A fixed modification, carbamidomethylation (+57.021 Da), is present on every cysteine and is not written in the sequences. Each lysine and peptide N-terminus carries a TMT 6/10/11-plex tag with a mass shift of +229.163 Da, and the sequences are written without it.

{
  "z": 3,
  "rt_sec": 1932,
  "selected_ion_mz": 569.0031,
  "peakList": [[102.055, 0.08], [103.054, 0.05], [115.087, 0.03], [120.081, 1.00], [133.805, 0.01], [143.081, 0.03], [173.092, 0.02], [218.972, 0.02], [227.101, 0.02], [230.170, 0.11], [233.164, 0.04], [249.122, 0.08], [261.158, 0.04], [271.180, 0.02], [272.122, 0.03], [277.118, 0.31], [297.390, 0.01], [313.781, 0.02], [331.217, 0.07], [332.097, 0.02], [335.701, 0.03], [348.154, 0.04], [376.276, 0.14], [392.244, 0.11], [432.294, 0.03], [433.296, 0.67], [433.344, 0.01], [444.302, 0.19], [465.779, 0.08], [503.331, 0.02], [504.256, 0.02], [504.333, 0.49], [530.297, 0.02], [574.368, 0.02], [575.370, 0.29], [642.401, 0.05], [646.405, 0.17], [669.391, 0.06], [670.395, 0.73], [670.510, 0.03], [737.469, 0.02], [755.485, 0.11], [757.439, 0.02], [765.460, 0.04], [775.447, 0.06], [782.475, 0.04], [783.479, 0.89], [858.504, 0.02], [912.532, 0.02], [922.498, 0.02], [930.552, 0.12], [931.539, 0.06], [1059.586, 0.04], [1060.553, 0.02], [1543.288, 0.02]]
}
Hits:
#1 TLPEIFEAAAGK (0.99)
Mods: only the fixed ones
Elemental formula: C73[13C]8H131N15[15N]2O22
Intensity explained: 88%
Cleavages seen: 10 of 11
Order not fixed by the main ion series: P3-E4
Interpreted peaks:
120.081	Imm-F
783.479	b5
670.395	b4
433.296	y2
504.333	y3
277.118	int. FE
575.370	y4
444.302	b2
646.405	y5
376.276	y1
930.552	b6
230.170	whole tag
755.485	a5
249.122	int. FE-CO
102.055	Imm-E
331.217	b1
775.447	y6
642.401	a4
1059.586	b7
348.154	int. FEA
261.158	int. IF
233.164	int. IF-CO
143.081	int. AA
115.087	int. AA-CO
272.122	int. EAA
912.532	b6-H2O
757.439	y6-H2O
227.101	int. PE

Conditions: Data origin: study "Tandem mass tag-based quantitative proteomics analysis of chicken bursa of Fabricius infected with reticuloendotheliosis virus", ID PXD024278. The specimen is from Gallus gallus. The sample: strain: specific-pathogen-free chicken; material: bursa of Fabricius; fraction: 5. Digest: trypsin. Acquisition: HCD on Q Exactive Plus.